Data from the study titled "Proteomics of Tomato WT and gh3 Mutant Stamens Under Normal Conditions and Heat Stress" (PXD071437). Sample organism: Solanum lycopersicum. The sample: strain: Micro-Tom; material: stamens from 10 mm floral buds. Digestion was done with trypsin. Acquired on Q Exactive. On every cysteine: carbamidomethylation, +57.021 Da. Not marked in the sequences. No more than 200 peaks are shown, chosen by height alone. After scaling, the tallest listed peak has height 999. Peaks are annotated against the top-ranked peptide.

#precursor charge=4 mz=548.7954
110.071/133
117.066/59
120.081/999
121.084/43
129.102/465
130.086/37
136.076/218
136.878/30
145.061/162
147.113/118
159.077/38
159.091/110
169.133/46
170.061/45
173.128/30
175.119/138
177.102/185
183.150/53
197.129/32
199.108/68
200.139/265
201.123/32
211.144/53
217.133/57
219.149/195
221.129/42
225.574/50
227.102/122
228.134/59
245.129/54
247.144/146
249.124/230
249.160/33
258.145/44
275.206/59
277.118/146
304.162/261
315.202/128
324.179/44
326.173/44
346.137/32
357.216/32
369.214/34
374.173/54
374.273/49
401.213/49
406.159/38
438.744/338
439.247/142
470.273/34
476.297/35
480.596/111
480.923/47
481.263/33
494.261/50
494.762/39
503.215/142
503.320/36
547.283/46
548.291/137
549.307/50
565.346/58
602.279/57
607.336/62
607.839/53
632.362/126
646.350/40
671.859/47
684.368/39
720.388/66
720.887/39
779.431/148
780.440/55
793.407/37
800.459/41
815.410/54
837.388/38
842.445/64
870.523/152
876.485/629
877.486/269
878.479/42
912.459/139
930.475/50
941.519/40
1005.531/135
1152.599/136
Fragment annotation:
| m/z | ion |
|---|---|
| 117.066 | a2 |
| 120.081 | immonium F |
| 121.084 | immonium F M+1 |
| 129.102 | y1-H2O |
| 130.086 | y1-NH3 |
| 145.061 | b2 |
| 147.113 | y1 |
| 258.145 | internal-TGV |
| 275.206 | y2 |
| 346.137 | b4 |
| 357.216 | internal-EVK |
| 369.214 | internal-PLTG |
| 374.173 | internal-FEP |
| 374.273 | y3 |
| 406.159 | internal-FEE |
| 438.744 | y7++ |
| 439.247 | y7++ M+1 |
| 494.261 | y8-H2O++ |
| 494.762 | y8-H2O++ M+1 |
| 503.215 | internal-EPFE |
| 503.320 | y4 |
| 602.279 | internal-PFEEV |
| 632.362 | y5 |
| 684.368 | b7 |
| 779.431 | y6 |
| 780.440 | y6 M+1 |
| 842.445 | b9 |
| 876.485 | y7 |
| 877.486 | y7 M+1 |
| 941.519 | b10 |
| 1005.531 | y8 |
| 1152.599 | y9 |
Likeliest peptide: GSNSKPLTGVVFEPFEEVKK
Confidence: confident
Monoisotopic mass: 2191.1525 Da
Intensity explained: 51%
Backbone bonds with an ion: 14 of 19
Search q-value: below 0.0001
From protein: Ferritin (LOC101260346, A0A3Q7GLI0)
Protein positions: 50-69